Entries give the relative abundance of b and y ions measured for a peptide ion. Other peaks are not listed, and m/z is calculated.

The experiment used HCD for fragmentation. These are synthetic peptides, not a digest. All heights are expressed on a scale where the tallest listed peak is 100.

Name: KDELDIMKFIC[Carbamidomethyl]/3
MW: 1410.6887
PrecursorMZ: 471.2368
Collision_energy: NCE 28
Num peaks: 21
179.05 98 y1
244.13 10 b2
292.13 13 y2
301.15 2 b5(2+)
349.67 5 y5(2+)
373.17 12 b3
406.21 2 y6(2+)
439.20 10 y3
486.26 17 b4
487.25 4 b8(2+)
560.79 22 b9(2+)
567.30 47 y4
601.28 100 b5
617.33 11 b10(2+)
698.34 54 y5
714.37 30 b6
811.42 6 y6
845.41 15 b7
926.45 1 y7
973.50 9 b8
1120.57 3 b9

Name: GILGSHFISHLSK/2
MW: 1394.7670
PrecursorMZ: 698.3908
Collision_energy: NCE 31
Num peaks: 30
147.11 23 y1
171.11 38 b2
234.14 88 y2
284.20 12 b3
341.22 6 b4
347.23 38 y3
428.25 4 b5
484.29 21 y4
484.77 34 y8(2+)
525.28 48 b10(2+)
528.29 18 y9(2+)
556.80 50 y10(2+)
565.31 20 b6
571.32 46 y5
581.82 20 b11(2+)
613.34 100 y11(2+)
625.34 25 b12(2+)
669.88 5 y12(2+)
684.40 43 y6
712.38 28 b7
825.46 22 b8
831.47 51 y7
912.49 28 b9
968.53 32 y8
1049.55 24 b10
1055.56 15 y9
1112.58 52 y10
1162.64 24 b11
1225.67 22 y11
1249.67 2 b12

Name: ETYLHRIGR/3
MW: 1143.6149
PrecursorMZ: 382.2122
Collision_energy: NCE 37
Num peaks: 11
175.12 32 y1
231.10 2 b2
232.14 13 y2
251.17 12 y4(2+)
319.70 100 y5(2+)
345.22 42 y3
376.24 85 y6(2+)
457.77 49 y7(2+)
501.33 3 y4
508.29 11 y8(2+)
638.38 4 y5

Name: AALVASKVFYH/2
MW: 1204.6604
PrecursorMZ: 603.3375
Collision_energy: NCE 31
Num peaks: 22
143.08 17 b2
156.08 90 y1
256.17 100 b3
319.14 27 y2
355.23 23 b4
390.71 5 y6(2+)
426.22 17 y7(2+)
426.27 5 b5
466.21 24 y3
475.76 36 y8(2+)
513.30 2 b6
532.30 42 y9(2+)
565.28 16 y4
567.82 14 y10(2+)
641.40 3 b7
693.37 10 y5
780.40 40 y6
851.44 97 y7
887.53 6 b9
950.51 39 y8
1050.60 7 b10
1063.59 8 y9

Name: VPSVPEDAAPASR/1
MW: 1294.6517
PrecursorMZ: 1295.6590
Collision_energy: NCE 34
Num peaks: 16
175.12 11 y1
197.13 2 b2
262.15 2 y2
284.16 6 b3
383.23 4 b4
430.24 15 y4
501.28 9 y5
572.32 100 y6
687.34 14 y7
724.35 2 b7
795.39 2 b8
866.43 4 b9
913.44 11 y9
1012.51 4 y10
1099.54 16 y11
1196.59 3 y12

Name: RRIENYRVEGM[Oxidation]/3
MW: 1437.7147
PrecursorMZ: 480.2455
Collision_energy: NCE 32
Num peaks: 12
157.11 16 b2(2+)
166.05 56 y1
223.07 32 y2
278.17 56 b4(2+)
313.21 4 b2
335.19 21 b5(2+)
416.72 18 b6(2+)
494.78 11 b7(2+)
608.83 14 b9(2+)
637.34 100 b10(2+)
770.35 9 y6
884.39 11 y7

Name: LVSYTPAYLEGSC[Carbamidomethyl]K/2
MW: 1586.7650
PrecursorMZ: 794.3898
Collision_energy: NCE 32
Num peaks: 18
147.11 1 y1
213.16 29 b2
300.19 15 b3
307.14 5 y2
394.18 4 y3
451.20 23 y4
512.74 13 y9(2+)
563.27 4 y10(2+)
564.30 3 b5
580.24 20 y5
693.32 19 y6
856.39 19 y7
927.42 9 y8
1024.48 100 y9
1125.52 23 y10
1288.59 8 y11
1375.62 32 y12
1474.69 1 y13

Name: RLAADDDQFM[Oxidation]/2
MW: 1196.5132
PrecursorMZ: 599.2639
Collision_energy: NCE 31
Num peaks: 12
166.05 100 y1
270.19 4 b2
313.12 71 y2
341.23 10 b3
379.18 10 b7(2+)
412.27 10 b4
443.21 2 b8(2+)
527.29 15 b5
642.32 20 b6
757.35 61 b7
885.41 95 b8
1032.47 49 b9

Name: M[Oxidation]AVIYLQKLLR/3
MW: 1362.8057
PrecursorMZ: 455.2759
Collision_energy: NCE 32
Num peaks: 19
175.12 38 y1
219.08 27 b2
265.19 7 y4(2+)
288.20 28 y2
318.15 24 b3
329.22 7 y5(2+)
385.77 27 y6(2+)
401.29 84 y3
431.23 7 b4
467.30 86 y7(2+)
523.84 58 y8(2+)
529.38 100 y4
573.37 17 y9(2+)
594.30 4 b5
608.89 11 y10(2+)
657.44 91 y5
770.52 62 y6
933.59 63 y7
1046.67 11 y8

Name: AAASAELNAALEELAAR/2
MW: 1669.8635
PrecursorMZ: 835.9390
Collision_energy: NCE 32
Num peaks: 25
143.08 24 b2
175.12 11 y1
214.12 17 b3
246.16 9 y2
301.15 17 b4
317.19 14 y3
372.19 11 b5
430.28 14 y4
501.23 17 b6
559.32 20 y5
614.31 7 b7
688.36 30 y6
728.36 5 b8
799.39 8 b9
800.42 2 y16(2+)
801.45 41 y7
870.43 2 b10
872.48 67 y8
943.52 52 y9
1057.56 100 y10
1170.65 61 y11
1299.69 45 y12
1370.73 21 y13
1457.76 11 y14
1528.80 3 y15

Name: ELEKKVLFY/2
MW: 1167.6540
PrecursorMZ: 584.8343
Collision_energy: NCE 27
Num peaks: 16
182.08 50 y1
243.13 28 b2
329.15 100 y2
372.18 6 b3
399.25 6 y6(2+)
442.23 6 y3
463.77 16 y7(2+)
494.30 25 b8(2+)
520.31 38 y8(2+)
628.37 9 b5
669.40 19 y5
727.43 28 b6
797.49 25 y6
840.52 38 b7
926.53 31 y7
987.59 12 b8

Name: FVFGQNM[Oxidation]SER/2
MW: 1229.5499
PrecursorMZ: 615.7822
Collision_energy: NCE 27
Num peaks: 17
175.12 7 y1
247.14 58 b2
304.16 3 y2
390.67 7 y6(2+)
391.19 7 y3
394.21 5 b3
419.18 6 y7(2+)
451.23 2 b4
492.71 100 y8(2+)
538.23 8 y4
542.25 8 y9(2+)
579.29 2 b5
652.27 21 y5
780.33 11 y6
837.35 58 y7
984.42 99 y8
1083.49 3 y9

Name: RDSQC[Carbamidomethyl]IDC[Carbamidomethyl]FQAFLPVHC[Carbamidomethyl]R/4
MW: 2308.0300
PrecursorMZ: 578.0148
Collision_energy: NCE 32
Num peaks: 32
175.12 10 y1
236.61 2 y3(2+)
244.12 9 b4(2+)
272.14 3 b2
286.14 3 y4(2+)
324.13 16 b5(2+)
334.67 28 y5(2+)
359.17 13 b3
391.21 5 y6(2+)
438.19 2 b7(2+)
464.74 3 y7(2+)
472.21 16 y3
487.23 39 b4
500.26 10 y8(2+)
564.29 6 y9(2+)
571.28 6 y4
637.83 10 y10(2+)
647.26 55 b5
668.33 100 y5
691.28 3 b11(2+)
717.84 10 y11(2+)
760.34 10 b6
775.36 16 y12(2+)
781.41 24 y6
831.90 3 y13(2+)
875.37 18 b7
928.48 24 y7
999.52 20 y8
1035.40 9 b8
1127.58 7 y9
1182.47 2 b9
1274.65 3 y10